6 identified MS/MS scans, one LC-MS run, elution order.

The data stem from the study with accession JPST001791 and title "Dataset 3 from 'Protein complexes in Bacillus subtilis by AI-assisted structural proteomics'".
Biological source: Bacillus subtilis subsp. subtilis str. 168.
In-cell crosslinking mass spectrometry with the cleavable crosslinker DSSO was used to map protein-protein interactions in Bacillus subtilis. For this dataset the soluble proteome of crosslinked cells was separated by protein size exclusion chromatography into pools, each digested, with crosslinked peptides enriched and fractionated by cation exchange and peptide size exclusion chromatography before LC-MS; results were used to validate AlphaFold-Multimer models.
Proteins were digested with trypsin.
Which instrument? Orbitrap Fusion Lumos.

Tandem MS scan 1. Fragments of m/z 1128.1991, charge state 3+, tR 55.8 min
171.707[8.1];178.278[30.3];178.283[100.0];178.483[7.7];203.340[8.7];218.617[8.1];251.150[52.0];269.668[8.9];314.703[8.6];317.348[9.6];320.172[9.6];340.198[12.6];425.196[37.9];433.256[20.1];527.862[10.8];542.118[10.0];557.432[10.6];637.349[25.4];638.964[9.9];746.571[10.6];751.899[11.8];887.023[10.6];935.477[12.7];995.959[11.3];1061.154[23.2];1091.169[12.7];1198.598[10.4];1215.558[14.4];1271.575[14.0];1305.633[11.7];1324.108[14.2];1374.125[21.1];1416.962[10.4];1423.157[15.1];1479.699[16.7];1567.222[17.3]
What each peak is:
340.198 y3
1305.633 y11
1215.558 y20++
1423.157 y24++
1479.699 y25++
251.150 b2
425.196 b3
637.349 b5
935.477 b8-H2O
Ranked matches: {"LHC[+71.0371]IVTSQPLDDEYTQYC[+71.0371]NEHQIGIHLA": "very likely, 90%"}

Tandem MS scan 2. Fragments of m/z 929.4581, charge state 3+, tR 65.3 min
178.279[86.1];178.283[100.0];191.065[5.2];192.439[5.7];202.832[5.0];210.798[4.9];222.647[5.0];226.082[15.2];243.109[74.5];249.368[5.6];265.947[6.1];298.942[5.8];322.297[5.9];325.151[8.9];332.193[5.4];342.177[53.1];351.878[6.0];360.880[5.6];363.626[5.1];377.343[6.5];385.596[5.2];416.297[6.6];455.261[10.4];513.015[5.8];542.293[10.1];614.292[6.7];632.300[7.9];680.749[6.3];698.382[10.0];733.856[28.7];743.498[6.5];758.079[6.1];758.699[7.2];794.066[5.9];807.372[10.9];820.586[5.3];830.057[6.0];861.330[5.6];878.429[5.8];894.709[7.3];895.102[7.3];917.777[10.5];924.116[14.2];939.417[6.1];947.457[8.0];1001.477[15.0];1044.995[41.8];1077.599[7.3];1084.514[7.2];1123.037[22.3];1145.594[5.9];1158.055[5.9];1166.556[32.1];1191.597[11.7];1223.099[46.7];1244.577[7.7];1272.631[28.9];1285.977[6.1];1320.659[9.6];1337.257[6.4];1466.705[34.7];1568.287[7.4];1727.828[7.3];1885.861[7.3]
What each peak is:
332.193 y4
632.300 y7
947.457 y10
1084.514 y11
1466.705 y15
733.856 y15++
807.372 y16++
1001.477 y19++
1044.995 y20++
1123.037 y22++
1166.556 y23++
1223.099 y24++
1272.631 y25++
243.109 b2
342.177 b3
455.261 b4
542.293 b5
698.382 b7
1320.659 b12
614.292 y7-H2O
226.082 b2-NH3
325.151 b3-NH3
Ranked matches: {"NQVLSGVSFQLM[Oxidation]PGEVHALMGENGAGK": "very likely, 90%"}

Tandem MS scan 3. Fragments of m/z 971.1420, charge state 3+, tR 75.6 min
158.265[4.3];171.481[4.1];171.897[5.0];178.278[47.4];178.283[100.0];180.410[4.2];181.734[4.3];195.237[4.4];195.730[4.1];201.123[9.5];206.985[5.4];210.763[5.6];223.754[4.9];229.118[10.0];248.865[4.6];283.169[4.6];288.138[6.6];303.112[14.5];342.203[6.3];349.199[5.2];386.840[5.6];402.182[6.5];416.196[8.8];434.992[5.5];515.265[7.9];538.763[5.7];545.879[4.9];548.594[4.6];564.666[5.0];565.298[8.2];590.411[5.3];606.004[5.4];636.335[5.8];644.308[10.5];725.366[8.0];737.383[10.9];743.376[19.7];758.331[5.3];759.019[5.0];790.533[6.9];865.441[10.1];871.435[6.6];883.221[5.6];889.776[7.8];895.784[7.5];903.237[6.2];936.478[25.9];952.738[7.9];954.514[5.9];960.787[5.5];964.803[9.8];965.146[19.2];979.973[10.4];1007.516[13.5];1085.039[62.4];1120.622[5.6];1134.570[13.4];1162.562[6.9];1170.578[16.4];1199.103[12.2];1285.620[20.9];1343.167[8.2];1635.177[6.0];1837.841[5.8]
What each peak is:
565.298 y5
636.335 y6
737.383 y7
865.441 y8
936.478 y9
1007.516 y10
1170.578 y11
229.118 b2
342.203 b3
644.308 b5
743.376 b6
725.366 b6-H2O
201.123 a2
402.182 internal C[+71.0371]QV
416.196 internal LC[+71.0371]Q
515.265 internal VLC[+71.0371]Q
Ranked matches: {"EVLC[+71.0371]QVPISTQEDIDYAAQTAAEAFK": "very likely, 90%"}

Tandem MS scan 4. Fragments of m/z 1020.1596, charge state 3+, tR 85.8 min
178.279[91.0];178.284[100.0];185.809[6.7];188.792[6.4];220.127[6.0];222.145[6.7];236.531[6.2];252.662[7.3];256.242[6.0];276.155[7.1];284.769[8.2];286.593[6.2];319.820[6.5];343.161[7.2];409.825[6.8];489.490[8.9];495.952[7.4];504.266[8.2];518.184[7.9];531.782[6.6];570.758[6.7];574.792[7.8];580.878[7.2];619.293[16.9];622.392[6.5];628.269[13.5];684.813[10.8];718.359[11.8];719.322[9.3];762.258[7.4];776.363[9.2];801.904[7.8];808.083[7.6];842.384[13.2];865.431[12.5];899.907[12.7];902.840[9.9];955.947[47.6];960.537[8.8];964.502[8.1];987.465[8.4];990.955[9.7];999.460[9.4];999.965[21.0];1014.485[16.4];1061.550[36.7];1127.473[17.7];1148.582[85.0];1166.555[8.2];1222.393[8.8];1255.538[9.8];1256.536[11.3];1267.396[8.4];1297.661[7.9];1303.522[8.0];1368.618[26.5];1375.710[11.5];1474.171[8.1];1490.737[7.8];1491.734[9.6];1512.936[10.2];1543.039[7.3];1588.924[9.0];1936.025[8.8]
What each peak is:
276.155 y2
504.266 y4
619.293 y5
718.359 y6
865.431 y7
964.502 y8
1061.550 y9
1148.582 y10
574.792 y10++
1375.710 y12
1490.737 y13
1127.473 b12
1255.538 b14
628.269 b14++
1368.618 b15
684.813 b15++
842.384 b18++
955.947 b20++
999.460 b21++
719.322 b16-H2O++
990.955 b21-NH3++
1014.485 prec-NH3+++
343.161 internal LDN
999.965 b21++ isotope
1256.536 b14 isotope
1491.734 y13 isotope
Ranked matches: {"SDPTDGHGGFGVGALSLDNISPVFVDVEEK": "very likely, 90%"}

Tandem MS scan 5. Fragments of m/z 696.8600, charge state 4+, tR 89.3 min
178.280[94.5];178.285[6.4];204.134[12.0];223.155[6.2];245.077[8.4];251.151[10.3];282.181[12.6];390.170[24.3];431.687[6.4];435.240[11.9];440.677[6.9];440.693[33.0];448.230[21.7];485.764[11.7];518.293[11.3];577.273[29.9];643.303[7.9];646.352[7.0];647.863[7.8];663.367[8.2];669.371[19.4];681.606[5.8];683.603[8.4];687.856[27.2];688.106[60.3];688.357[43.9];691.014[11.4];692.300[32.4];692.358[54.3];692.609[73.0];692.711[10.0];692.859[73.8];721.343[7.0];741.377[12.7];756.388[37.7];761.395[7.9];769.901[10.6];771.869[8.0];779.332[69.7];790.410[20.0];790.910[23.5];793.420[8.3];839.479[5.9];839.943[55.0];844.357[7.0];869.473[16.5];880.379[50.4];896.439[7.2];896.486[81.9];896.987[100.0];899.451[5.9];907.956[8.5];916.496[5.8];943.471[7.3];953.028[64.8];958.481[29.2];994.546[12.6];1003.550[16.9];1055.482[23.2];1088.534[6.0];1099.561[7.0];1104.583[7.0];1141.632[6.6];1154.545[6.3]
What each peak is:
448.230 y3
577.273 y4
692.300 y5
779.332 y6
390.170 y6++
880.379 y7
440.693 y7++
769.901 y13++
907.956 y15++
958.481 y16++
643.303 b5
756.388 b6
869.473 b7
435.240 b7++
485.764 b8++
1099.561 b9
790.410 b13++
839.943 b14++
896.486 b15++
953.028 b16++
1003.550 b17++
669.371 b17+++
1104.583 b19++
431.687 y7-H2O++
1088.534 y9-H2O
761.395 y13-NH3++
899.451 y15-NH3++
994.546 b17-H2O++
692.358 prec-H2O++++
692.609 prec-NH3++++
245.077 internal DE
692.859 prec-NH3++++ isotope
790.910 b13++ isotope
896.987 b15++ isotope
Ranked matches: {"DLREELITEFPHVVLLTSDESWR": "near certain, 99%"}

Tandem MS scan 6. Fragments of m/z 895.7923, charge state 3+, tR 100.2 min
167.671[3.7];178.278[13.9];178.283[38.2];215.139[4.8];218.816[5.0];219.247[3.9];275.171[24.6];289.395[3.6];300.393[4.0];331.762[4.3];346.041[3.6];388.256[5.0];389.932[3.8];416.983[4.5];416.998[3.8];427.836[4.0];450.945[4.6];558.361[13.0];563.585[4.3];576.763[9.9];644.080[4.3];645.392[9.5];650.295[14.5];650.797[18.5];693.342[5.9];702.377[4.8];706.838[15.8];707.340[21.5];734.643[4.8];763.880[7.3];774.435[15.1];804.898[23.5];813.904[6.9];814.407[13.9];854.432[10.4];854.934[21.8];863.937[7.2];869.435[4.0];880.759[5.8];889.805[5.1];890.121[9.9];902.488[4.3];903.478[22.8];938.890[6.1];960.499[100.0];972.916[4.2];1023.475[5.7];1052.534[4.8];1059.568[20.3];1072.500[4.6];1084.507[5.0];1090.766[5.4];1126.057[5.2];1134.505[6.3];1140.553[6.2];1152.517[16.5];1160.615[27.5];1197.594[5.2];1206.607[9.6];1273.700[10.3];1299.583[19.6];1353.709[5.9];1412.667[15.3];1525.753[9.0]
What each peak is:
275.171 y3
388.256 y4
558.361 y6
645.392 y7
774.435 y8
903.478 y9
960.499 y10
1059.568 y11
1160.615 y12
1273.700 y13
1023.475 b9
1152.517 b10
576.763 b10++
1299.583 b11
650.295 b11++
1412.667 b12
706.838 b12++
1525.753 b13
813.904 b14++
1134.505 b10-H2O
804.898 b14-H2O++
854.432 b15-H2O++
1084.507 b20-NH3++
1140.553 b21-H2O++
1197.594 b22-NH3++
890.121 prec-NH3+++
215.139 internal TI
650.797 b11++ isotope
707.340 b12++ isotope
Ranked matches: {"EENIEHGTIEFIITVGEESGLIGAK": "near certain, 99%"}